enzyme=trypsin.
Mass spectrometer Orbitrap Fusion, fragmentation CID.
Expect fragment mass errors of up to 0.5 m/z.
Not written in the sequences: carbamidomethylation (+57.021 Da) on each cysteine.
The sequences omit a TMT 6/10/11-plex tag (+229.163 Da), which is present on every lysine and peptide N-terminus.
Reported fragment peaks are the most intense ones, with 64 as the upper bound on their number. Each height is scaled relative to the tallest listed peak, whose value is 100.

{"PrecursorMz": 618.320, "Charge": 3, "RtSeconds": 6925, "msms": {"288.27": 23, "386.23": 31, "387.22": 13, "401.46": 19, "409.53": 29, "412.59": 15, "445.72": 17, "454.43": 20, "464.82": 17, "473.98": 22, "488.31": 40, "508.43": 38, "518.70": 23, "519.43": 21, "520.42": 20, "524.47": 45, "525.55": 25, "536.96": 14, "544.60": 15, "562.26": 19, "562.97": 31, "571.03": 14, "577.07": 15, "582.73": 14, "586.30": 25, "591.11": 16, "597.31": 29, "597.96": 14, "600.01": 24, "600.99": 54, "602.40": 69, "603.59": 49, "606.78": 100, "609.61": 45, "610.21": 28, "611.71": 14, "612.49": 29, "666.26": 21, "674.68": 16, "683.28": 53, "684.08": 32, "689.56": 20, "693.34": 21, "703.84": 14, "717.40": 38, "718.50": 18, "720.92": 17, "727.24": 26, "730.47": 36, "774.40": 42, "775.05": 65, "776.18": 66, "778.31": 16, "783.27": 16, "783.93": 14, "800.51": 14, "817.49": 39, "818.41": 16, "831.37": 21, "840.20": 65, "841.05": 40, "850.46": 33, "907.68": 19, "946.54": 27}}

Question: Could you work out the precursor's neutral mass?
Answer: With 1.00728 as the proton mass, (m/z − 1.00728) × 3 = 1851.938 Da.

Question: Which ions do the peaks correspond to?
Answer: 288.27 (y2 +LR), 401.46 (y3 +L), 488.31 (y4 +S), 730.47 (y6 +QN), 817.49 (y7 +S), 409.53 (y7++), 946.54 (y8 +E), 473.98 (y8++), 582.73 (y10++ +SM), 518.70 (b7++), 562.26 (b8++ +S), 683.28 (b10++ +QN), 840.20 (b13++ +SLL), 774.40 (b12-H2O++), 602.40 (y5 or b3), 612.49 (precursor-H2O+++), 818.41 (y7 isotope)

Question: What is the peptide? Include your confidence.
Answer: IQMSSMESQNSLLR - 99%

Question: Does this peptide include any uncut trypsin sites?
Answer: The peptide contains none.